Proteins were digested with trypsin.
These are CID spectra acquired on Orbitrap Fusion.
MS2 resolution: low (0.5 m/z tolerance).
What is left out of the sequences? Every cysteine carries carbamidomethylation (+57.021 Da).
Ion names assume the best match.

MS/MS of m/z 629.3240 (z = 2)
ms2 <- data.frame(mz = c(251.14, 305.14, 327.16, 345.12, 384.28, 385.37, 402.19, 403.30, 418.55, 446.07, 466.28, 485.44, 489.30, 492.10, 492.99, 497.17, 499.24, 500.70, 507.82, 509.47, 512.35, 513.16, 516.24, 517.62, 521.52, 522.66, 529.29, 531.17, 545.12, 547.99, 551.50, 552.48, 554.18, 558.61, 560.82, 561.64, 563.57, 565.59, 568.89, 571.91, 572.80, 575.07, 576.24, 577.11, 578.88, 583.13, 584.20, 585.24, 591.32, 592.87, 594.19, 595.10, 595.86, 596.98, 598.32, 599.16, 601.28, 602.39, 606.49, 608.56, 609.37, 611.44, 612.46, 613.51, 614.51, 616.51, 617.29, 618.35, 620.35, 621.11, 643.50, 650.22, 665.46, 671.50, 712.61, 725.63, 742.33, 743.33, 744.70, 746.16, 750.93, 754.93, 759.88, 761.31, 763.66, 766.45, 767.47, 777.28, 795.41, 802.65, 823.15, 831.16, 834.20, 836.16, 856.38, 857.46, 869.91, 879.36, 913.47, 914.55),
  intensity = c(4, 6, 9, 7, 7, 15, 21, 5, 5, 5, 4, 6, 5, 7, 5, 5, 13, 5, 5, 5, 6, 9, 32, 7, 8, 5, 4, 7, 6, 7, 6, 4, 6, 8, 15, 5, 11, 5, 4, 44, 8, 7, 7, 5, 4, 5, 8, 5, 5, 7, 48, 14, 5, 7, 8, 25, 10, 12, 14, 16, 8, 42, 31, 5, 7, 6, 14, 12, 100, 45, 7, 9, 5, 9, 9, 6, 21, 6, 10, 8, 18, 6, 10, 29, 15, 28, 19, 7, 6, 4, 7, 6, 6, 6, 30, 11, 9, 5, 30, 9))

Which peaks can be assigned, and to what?
305.14 [y3], 402.19 [y4], 516.24 [y5], 766.45 [y7], 913.47 [y8], 571.91 [y10++], 345.12 [b3], 492.10 [b4], 742.33 [b6], 856.38 [b7], 499.24 [y5-NH3], 327.16 [b3-H2O], 601.28 [a5], 620.35 [precursor-H2O++], 403.30 [y4 13C], 743.33 [b6 13C], 857.46 [b7 13C], 914.55 [y8 13C]

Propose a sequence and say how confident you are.
DTQFHINPTGK, probability 99%

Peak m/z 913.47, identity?
m/z 913.47 is assigned as y8, that is, the last 8 residues (FHINPTGK), charge 1+.